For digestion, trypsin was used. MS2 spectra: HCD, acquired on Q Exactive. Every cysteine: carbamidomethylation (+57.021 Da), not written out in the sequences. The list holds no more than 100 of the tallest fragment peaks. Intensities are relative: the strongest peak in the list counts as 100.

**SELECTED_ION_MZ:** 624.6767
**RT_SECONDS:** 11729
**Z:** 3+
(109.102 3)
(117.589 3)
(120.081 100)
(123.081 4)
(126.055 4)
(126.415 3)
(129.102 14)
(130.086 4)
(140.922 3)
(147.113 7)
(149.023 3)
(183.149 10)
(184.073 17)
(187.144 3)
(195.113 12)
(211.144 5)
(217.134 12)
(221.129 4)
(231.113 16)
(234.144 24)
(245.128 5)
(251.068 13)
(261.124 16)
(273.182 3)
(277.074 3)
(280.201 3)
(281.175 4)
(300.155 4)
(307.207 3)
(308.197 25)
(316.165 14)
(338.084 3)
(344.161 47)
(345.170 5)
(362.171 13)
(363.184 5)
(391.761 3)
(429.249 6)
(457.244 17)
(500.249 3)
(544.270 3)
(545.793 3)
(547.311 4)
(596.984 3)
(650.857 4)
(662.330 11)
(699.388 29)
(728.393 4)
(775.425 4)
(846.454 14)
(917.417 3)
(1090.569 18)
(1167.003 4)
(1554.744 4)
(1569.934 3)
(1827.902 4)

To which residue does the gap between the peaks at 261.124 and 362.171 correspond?
The observed gap, 101.047, agrees with the residue mass of threonine (T), 101.048.

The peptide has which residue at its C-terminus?
That is lysine (K).

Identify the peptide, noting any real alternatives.
(ac)-AFTLPPLPFALDALESK
Match probability: 0.99
Not ruled out: none

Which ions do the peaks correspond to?
120.081 (immonium F), 129.102 (y1-H2O), 130.086 (y1-NH3), 147.113 (y1), 183.149 (int. LP-CO), 195.113 (int. PP), 211.144 (int. LP), 217.134 (int. PF-CO), 234.144 (y2), 245.128 (int. PF), 261.124 (b2), 300.155 (int. ALD), 308.197 (int. LPP), 316.165 (int. PFA), 344.161 (b3-H2O), 345.170 (y3-H2O), 362.171 (b3), 363.184 (y3), 429.249 (int. LPFA), 457.244 (b4-H2O), 545.793 (y10++), 547.311 (y5), 650.857 (y12++), 662.330 (y6), 699.388 (y13++), 775.425 (y7), 846.454 (y8), 1090.569 (y10)

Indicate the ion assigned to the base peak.
m/z 120.081, ion immonium F, the immonium ion of phenylalanine.

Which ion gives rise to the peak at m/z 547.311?
m/z 547.311 = y5; the last 5 residues (ALESK), charge 1+.

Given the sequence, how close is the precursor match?
Since the calculated m/z is 624.6766, the error works out to +0.1 ppm.

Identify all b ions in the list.
b2 and b3.